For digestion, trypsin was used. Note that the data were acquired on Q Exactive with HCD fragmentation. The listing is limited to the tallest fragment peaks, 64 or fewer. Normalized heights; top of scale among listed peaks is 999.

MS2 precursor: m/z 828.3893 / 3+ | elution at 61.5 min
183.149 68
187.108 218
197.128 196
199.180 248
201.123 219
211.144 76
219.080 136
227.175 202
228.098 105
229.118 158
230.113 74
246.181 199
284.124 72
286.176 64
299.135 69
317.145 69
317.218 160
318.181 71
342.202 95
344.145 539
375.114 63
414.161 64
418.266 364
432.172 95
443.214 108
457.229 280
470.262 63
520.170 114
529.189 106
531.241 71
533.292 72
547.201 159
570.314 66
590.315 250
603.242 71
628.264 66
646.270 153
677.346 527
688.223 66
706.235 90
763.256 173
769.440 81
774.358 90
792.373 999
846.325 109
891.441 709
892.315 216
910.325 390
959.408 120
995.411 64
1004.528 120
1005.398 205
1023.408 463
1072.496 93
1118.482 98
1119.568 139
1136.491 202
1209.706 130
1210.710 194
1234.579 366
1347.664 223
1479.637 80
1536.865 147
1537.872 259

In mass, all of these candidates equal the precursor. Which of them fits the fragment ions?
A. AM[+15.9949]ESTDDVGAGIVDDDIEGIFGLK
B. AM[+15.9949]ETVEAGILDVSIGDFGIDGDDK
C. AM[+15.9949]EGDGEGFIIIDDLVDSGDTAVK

C fits best. Matching b and y ions: 2 for A, 1 for B and 19 for C.

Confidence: near certain, 99%
Ions assigned:
199.180  internal II-CO
201.123  y4-NH3(2+)
219.080  b2
227.175  internal II
229.118  internal ID
246.181  y2
284.124  b3-CH4SO
317.218  y3
318.181  internal GFI
342.202  internal IID
344.145  internal IDD
375.114  internal DSGD
418.266  y4
443.214  internal DDLV
457.229  internal IIDD
520.170  b5
533.292  y5
590.315  y6
677.346  y7
688.223  b7-H2O
706.235  b7
763.256  b8
774.358  y8-H2O
792.373  y8
846.325  b9-CH4SO
891.441  y9
892.315  b9-H2O
910.325  b9
959.408  b10-CH4SO
995.411  a10
1004.528  y10
1005.398  b10-H2O
1023.408  b10
1072.496  b11-CH4SO
1118.482  b11-H2O
1136.491  b11
1234.579  y12
1347.664  y13
1479.637  b14